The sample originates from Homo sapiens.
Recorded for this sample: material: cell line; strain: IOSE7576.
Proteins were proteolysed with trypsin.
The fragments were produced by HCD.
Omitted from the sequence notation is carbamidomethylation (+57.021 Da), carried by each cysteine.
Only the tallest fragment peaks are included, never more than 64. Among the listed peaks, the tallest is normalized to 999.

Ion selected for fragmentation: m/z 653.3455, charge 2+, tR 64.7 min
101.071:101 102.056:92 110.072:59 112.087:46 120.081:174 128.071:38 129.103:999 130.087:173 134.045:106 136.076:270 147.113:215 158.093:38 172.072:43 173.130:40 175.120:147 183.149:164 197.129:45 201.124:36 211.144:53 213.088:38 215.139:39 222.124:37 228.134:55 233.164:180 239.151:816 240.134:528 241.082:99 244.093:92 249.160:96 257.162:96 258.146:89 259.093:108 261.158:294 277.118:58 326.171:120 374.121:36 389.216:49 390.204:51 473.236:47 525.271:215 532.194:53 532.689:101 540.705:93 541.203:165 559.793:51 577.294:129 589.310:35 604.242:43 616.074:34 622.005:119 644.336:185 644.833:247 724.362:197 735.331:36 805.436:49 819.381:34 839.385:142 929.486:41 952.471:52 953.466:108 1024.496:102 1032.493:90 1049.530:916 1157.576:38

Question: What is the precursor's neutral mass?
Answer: A neutral mass of 1304.676 Da follows from (m/z − 1.00728) × 2.

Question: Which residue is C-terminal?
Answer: K, lysine.

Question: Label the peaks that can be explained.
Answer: 147.113: y1 | 389.216: y3 | 577.294: y5 | 724.362: y6 | 839.385: y7 | 952.471: y8 | 1049.530: y9 | 525.271: y9^2+ | 589.310: y10^2+ | 257.162: b2 | 129.103: y1-H2O | 130.087: y1-NH3 | 258.146: y2-NH3 | 473.236: y4-NH3 | 1032.493: y9-NH3 | 239.151: b2-H2O | 240.134: b2-NH3 | 101.071: a1 | 644.336: precursor-H2O^2+ | 644.833: precursor-NH3^2+ | 183.149: int PL-CO | 211.144: int PL | 326.171: int PLD | 120.081: imm(F)

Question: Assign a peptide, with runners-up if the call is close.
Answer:
  QKPLDFSTNQK | 0.99

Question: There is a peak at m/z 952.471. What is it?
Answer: At m/z 952.471: y8, corresponding to the last 8 residues (LDFSTNQK), charge 1+.

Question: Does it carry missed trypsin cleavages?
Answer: Missed cleavages: none.

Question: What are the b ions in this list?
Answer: b2.

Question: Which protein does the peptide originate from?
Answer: WD repeat and HMG-box DNA-binding protein 1 (WDHD1, O75717), residues 1110 to 1120.